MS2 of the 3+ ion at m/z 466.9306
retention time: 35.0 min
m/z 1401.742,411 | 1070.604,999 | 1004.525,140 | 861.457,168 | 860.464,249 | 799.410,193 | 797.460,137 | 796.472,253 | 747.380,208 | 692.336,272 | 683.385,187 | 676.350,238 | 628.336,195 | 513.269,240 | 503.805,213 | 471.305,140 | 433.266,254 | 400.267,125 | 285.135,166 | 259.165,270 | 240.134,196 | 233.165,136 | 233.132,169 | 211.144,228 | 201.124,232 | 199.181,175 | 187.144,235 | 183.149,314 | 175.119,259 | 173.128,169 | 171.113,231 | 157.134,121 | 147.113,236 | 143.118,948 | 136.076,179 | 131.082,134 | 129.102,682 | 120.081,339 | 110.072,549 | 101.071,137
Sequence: GISAPILM(ox)EAPKR
Posterior probability: 0.99
Modifications: oxidation on M8; Molecular formula: C61H107N17O18S; Bonds covered: 7 of 12; Source protein: Mitochondrial thiamine pyrophosphate carrier 1 (CAALFM_CR05480WA, A0A1D8PT04); Location: 67-79; Protein's organism: Candida albicans; Observed mass: 1397.770 Da
Labelled peaks: a2 at 143.118, b2 at 171.113, y1 at 175.119, b3-H2O at 240.134, y3 at 400.267, y4 at 471.305, y6-CH4SO at 683.385, y6 at 747.380, y7-CH4SO at 796.472, y7 at 860.464, y9 at 1070.604

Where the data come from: Taxon: Candida albicans. Sample conditions: strain: T0; genotype: wild type; material: cells; medium: YPD; time: exponential phase (OD 1.0-1.5). Digest: trypsin. Spectrometer: Q Exactive.